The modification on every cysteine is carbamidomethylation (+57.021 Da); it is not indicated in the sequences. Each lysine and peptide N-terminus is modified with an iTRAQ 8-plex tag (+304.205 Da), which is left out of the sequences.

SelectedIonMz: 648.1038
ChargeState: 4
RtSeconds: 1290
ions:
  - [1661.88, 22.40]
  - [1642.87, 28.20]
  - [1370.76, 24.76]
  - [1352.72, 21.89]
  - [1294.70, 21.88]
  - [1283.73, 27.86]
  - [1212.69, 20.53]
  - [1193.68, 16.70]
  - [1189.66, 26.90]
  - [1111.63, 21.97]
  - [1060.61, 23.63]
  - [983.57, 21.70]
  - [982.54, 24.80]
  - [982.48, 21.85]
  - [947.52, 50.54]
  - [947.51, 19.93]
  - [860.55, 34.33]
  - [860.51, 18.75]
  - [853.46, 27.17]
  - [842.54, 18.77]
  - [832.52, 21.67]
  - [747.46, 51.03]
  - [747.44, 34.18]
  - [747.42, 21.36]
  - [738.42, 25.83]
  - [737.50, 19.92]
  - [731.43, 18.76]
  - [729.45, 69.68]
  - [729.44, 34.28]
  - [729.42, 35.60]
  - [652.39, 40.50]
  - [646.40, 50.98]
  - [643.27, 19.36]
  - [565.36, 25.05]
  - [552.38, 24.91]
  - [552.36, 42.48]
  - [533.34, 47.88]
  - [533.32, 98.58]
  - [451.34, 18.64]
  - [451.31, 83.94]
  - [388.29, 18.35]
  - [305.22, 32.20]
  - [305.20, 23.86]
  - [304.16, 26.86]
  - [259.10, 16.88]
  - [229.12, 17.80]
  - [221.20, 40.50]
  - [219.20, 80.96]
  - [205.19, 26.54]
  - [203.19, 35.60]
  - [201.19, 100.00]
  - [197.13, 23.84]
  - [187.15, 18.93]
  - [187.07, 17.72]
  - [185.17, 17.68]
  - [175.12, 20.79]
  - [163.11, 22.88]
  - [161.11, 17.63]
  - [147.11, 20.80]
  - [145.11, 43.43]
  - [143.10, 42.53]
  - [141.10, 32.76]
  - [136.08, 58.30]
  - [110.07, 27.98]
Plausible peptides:
1. KMDQTASFSGYLSNK, 99%
Molecular formula: C93[13C]21H185N28[15N]3O34S
Monoisotopic mass: 2588.4037 Da
Explained intensity: 21%
Bond coverage: 10 of 14
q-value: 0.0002
Precursor neutral mass: 2588.386 Da
Order taken from the database: M2-D3, F8-G10, Y11-L12
Annotated peaks: Y immonium at 136.08; y_1 at 451.31; y_2 at 565.36; y_3 at 652.39; b_1 at 737.50; y_4-H2O at 747.46; b_3 at 983.57; b_4 at 1111.63; b_5 at 1212.69; b_6 at 1283.73; b_7-H2O at 1352.72; b_7 at 1370.76; b_10 at 1661.88

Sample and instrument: The biological source of the sample is Arachis hypogaea. Sample conditions: run type: fraction series; material: shell; extract: high-pH reversed-phase peptide fraction; itraq channels: mixed treatment conditions. enzyme=trypsin. The spectra were recorded on TripleTOF 5600.